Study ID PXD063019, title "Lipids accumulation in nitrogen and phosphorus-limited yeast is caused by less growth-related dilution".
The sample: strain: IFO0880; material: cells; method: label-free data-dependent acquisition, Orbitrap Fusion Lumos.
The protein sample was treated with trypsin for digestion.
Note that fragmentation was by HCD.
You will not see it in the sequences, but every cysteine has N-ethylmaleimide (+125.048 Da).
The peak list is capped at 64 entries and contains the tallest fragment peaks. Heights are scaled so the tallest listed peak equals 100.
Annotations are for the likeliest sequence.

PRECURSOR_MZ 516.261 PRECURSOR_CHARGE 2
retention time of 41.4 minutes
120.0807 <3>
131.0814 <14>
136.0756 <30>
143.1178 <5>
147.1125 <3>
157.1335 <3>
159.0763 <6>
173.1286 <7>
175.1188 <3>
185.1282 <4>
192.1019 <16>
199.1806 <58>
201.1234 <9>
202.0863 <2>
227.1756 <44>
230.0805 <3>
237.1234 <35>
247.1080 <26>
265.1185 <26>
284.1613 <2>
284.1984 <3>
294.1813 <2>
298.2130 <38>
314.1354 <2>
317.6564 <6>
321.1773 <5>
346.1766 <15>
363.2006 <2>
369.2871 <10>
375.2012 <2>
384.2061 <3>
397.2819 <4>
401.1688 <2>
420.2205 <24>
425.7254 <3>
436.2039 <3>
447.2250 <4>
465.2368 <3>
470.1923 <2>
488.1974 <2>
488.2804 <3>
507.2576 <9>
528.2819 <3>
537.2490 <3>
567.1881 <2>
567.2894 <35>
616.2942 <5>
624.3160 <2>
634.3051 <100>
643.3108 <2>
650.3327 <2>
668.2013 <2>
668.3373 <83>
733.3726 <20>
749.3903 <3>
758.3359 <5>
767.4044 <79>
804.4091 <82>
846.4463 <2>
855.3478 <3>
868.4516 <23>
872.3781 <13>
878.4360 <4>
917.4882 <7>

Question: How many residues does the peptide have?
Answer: 9 amino acid residues.

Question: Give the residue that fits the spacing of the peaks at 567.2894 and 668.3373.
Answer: The gap amounts to 101.0479; the matching residue is threonine (T) at residue mass 101.0477.

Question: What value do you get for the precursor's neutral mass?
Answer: Mass (neutral) 1030.507 Da, computed as (m/z − 1.00728) × 2.

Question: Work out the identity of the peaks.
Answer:
- imm. F, 120.0807
- int(GT-28), 131.0814
- imm. Y, 136.0756
- int(GT), 159.0763
- int(TV-28), 173.1286
- y1, 175.1188
- int(TV), 201.1234
- a2, 237.1234
- b2-18, 247.1080
- b2, 265.1185
- b3-18, 346.1766
- y3, 363.2006
- y7-18^2, 375.2012
- y7^2, 384.2061
- y4, 420.2205
- y8-18^2, 425.7254
- b4-18, 447.2250
- b4, 465.2368
- precursor-18^2, 507.2576
- y5, 567.2894
- y6-18, 650.3327
- y6, 668.3373
- y7-18, 749.3903
- y7, 767.4044
- y8, 868.4516

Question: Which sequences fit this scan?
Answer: YTVTFGTSR [0.99]

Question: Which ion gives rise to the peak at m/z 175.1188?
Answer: m/z 175.1188: y1, the last residue (R), charge 1+.

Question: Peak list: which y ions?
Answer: y1, y3, y4, y5, y6, y7 and y8.

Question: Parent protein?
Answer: Citrate synthase (Rt10032_c14g5204, A0A511KLD1, Rhodotorula toruloides), residues 440 to 448 (other genes whose proteins hold it: 3).